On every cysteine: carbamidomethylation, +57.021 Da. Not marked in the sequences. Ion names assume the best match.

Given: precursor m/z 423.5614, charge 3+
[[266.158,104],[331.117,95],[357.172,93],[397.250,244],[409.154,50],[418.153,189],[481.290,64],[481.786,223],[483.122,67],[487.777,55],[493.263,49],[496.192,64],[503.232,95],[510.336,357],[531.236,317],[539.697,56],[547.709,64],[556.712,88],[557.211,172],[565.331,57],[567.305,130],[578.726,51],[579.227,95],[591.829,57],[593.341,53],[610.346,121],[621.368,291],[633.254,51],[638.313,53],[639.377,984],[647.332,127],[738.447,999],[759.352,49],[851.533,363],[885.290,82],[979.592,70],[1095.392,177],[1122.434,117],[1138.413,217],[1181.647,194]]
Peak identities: 397.250 = y3, 510.336 = y4, 639.377 = y5, 738.447 = y6, 851.533 = y7, 979.592 = y8, 1181.647 = y10, 418.153 = b4, 531.236 = b5, 759.352 = b7, 266.158 = y2-H2O, 621.368 = y5-H2O, 481.290 = y8-H2O^2+, 481.786 = y8-NH3^2+, 357.172 = DQL internal
Assignment: SSDQLVEIIHK
Probability: 99%
Next best: none in contention
Calculated monoisotopic mass: 1267.6772 Da; Precursor error: -11.7 ppm; Bonds covered: 7 of 10; Protein: S-adenosylmethionine synthase (PDIGIT_LOCUS8269, A0A9W4UFV8); Residues: 337-347; Neutral mass: 1267.662 Da

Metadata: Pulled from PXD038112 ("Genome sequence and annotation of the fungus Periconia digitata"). The origin of the sample is Periconia digitata. Sample details: strain: Y3 (CNCM I-4278); material: mycelium. The protease here was trypsin. Data acquired on timsTOF Pro.